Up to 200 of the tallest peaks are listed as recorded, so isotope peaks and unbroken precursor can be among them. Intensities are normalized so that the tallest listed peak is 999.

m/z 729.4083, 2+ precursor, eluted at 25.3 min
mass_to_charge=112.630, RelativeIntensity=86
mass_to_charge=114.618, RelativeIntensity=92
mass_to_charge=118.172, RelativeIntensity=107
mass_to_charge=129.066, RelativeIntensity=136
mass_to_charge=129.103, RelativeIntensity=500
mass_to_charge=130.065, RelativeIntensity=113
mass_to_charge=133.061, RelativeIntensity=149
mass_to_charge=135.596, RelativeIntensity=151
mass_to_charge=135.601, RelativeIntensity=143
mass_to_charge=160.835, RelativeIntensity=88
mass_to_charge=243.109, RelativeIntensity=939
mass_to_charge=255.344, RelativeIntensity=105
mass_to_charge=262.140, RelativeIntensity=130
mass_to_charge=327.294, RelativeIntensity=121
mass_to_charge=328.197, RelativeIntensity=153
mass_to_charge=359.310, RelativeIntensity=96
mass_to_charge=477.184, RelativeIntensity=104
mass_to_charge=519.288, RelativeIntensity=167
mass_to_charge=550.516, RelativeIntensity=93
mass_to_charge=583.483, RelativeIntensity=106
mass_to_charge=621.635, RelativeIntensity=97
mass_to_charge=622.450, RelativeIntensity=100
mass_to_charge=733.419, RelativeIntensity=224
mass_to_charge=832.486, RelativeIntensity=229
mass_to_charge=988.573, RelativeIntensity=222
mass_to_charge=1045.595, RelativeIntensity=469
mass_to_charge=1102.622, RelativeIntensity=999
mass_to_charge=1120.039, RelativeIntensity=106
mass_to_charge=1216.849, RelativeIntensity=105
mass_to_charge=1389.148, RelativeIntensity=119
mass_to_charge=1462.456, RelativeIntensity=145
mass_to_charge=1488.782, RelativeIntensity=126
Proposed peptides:
#1 AGNLGGGVVTIERSK | almost certain
Molecular formula: C61H108N20O21; Calculated mass: 1456.7998 Da; Error: +1.5 ppm; Matched intensity: 60%; Backbone bonds with an ion: 8 of 14; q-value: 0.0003; Protein: Large ribosomal subunit protein eL22 (Rpl22, P67984); Protein positions: 53-67; Order not fixed by the main ion series: A1-G2, G7-V8, T10-I11, E12-K15
What each peak is: 129.07 -> b(2)+ | 129.10 -> y(1)-H2O+ | 243.11 -> b(3)+ | 519.29 -> y(4)+ | 733.42 -> y(6)+ | 832.49 -> y(7)+ | 988.57 -> y(9)+ | 1045.60 -> y(10)+ | 1102.62 -> y(11)+

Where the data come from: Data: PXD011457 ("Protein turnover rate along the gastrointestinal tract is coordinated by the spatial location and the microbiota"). Origin (species): Mus musculus. Epithelial cells were lysed in boiling SDS buffer, digested with LysC by FASP and fractionated by SAX into pH fractions. Mucus samples were prepared by FASP with guanidinium chloride. Analysis was by nanoLC-MS/MS on a Q Exactive. Sample conditions: fraction: SAX fraction pH 3. Fragmentation mode: HCD.